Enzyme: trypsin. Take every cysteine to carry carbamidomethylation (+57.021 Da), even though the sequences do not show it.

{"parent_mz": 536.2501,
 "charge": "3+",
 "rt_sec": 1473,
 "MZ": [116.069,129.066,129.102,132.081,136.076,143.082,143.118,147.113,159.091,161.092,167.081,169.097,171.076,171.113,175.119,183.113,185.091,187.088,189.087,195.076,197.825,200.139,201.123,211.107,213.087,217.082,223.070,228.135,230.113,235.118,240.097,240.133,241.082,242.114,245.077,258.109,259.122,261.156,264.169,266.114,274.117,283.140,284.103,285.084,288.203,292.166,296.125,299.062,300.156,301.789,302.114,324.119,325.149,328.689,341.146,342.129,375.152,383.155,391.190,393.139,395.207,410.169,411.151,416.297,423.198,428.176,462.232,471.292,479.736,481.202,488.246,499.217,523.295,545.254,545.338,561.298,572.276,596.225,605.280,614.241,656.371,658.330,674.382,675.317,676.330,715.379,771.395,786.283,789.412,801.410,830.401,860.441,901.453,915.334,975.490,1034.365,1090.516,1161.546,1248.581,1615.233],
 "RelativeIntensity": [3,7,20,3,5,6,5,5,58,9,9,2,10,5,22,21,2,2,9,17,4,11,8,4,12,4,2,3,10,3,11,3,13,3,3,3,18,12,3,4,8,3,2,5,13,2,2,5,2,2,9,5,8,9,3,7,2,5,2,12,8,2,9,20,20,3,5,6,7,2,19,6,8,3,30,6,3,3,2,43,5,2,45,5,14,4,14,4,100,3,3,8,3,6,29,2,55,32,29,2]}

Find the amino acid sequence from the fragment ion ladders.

The precursor's neutral mass is 1605.728 Da, given m/z 536.2501 and charge 3+.

y-ion series, C-terminus onward, starting at 19.018 (water plus a proton):
y1 175.119: +156.101 = R
y2 288.203: +113.084 = L/I
y3 416.297: +128.094 = K
y4 545.338: +129.041 = E
y5 674.382: +129.044 = E
y6 789.412: +115.030 = D
y7 975.490: +186.078 = W
y8 1090.516: +115.026 = D
y9 1161.546: +71.030 = A
y10 1248.581: +87.035 = S
From the final y ion to the full peptide (MH+): 358.15 = a stretch of undetermined residues

Combined: <358.15>SADWDEEKLR. These steps give only the mass of each gap. Each L may be isoleucine.

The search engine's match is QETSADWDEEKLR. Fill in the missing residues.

358.15 = QET (calculated 358.149)
Peptide mass: 1605.727 Da (calculated).

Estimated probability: 0.99
Assignments: y1 175.119, y2 288.203, y3 416.297, y4 545.338, y5 674.382, y6 789.412, y6++ 395.207, y7 975.490, y7++ 488.246, y8 1090.516, y9 1161.546, y10 1248.581, y11++ 675.317, b2 258.109, y3-NH3++ 200.139, y4-H2O++ 264.169, y5-H2O 656.371, y5-H2O++ 328.689, y6-H2O 771.395, y7-NH3++ 479.736, y9-H2O++ 572.276, b2-H2O 240.097, b2-NH3 241.082, b3-H2O 341.146, b3-NH3 342.129, b4-H2O 428.176, b5-H2O 499.217, b6-H2O 614.241, b8-H2O 915.334, a2 230.113, internal-TS-CO 161.092, internal-TS-H2O 171.076, internal-TS 189.087, internal-DE-CO 217.082, internal-DE 245.077, internal-DW-CO 274.117, internal-DW 302.114, internal-TSAD 375.152, Imm-W 159.091
Probably mixed in: NPALDVAESR [z=2] - b3 283.140, y3 391.190, y4 462.232, y5 561.298, y6 676.330, y8 860.441